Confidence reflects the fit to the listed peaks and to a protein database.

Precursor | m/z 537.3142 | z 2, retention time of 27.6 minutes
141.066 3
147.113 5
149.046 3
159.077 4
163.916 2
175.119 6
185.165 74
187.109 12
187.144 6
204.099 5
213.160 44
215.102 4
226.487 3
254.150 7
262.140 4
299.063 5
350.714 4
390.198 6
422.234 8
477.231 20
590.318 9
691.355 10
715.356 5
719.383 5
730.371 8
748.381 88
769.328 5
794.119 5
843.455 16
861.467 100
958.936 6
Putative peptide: LVIGTLSQDK
Probability correct: 99%
Modifications: none
Molecular formula: C47H84N12O16
Calculated mass: 1072.6128 Da
Error: +1.0 ppm
Cleavages seen: 8 of 9
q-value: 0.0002
Residues the ladder does not order: L1-V2
Annotation:
141.07: int GT-18
147.11: y1
159.08: int GT
185.17: a2
213.16: b2
262.14: y2
390.20: y3
422.23: y8-18^2+
477.23: y4
590.32: y5
691.36: y6
730.37: y7-18
748.38: y7
843.46: y8-18
861.47: y8

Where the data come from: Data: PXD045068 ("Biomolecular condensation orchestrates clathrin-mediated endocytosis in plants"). The analysed material came from Arabidopsis thaliana. Recorded for this sample: strain: PSB-D; material: cell suspension culture. Protease used: trypsin. For these measurements the instrument was Q Exactive.